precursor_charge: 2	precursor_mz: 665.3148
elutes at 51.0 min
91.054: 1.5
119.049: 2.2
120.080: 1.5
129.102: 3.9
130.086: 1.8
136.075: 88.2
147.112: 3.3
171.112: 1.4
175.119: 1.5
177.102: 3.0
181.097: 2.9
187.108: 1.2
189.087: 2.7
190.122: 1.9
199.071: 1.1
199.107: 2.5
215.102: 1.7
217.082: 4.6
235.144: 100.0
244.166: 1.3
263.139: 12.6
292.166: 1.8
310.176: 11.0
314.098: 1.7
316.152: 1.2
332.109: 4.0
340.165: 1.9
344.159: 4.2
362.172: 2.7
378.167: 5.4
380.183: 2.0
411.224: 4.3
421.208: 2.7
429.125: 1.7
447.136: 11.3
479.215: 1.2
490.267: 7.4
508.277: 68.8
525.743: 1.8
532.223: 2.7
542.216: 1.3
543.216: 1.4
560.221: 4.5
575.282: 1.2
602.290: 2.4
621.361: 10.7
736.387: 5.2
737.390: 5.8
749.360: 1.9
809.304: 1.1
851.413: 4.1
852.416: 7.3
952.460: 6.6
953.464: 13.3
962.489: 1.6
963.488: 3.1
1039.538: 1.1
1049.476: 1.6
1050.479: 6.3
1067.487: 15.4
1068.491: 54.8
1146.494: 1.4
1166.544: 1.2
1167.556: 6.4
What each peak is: 235.144: a2, 136.075: imm(Y), 508.277: y4, 1067.487: y9, 263.139: b2, 447.136: int DTDD, 310.176: y2, 621.361: y5, 490.267: y4-H2O, 952.460: y8, 378.167: b3, 736.387: y6, 217.082: int DT, 411.224: y3, 344.159: int PTY-H2O, 851.413: y7, 332.109: int DTD, 129.102: y1-H2O, 147.112: y1, 181.097: int PT-H2O, 189.087: int DT-CO, 362.172: int PTY, 199.107: int PT, 130.086: y1-NH3, 292.166: y2-H2O, 314.098: int DTD-H2O, 215.102: int VD, 1049.476: y9-H2O, 171.112: int PT-CO, 316.152: int VDT, 479.215: b4, 187.108: int VD-CO, 199.071: int DT-H2O
Call: YVDTDDIPTYK
Estimated confidence: 99%
Mass error: +1.1 ppm; Share of listed intensity explained: 74%; Bonds covered: 9 of 10; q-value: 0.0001; Protein's organism: Pisum sativum; Neutral mass: 1328.615 Da; Residues whose order the peaks leave open: Y1-V2

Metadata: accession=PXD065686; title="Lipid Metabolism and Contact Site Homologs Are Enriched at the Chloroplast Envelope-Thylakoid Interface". This one is from Lathyrus oleraceus. The proteins underwent trypsin digestion. Mass spectrometer used: Orbitrap Eclipse.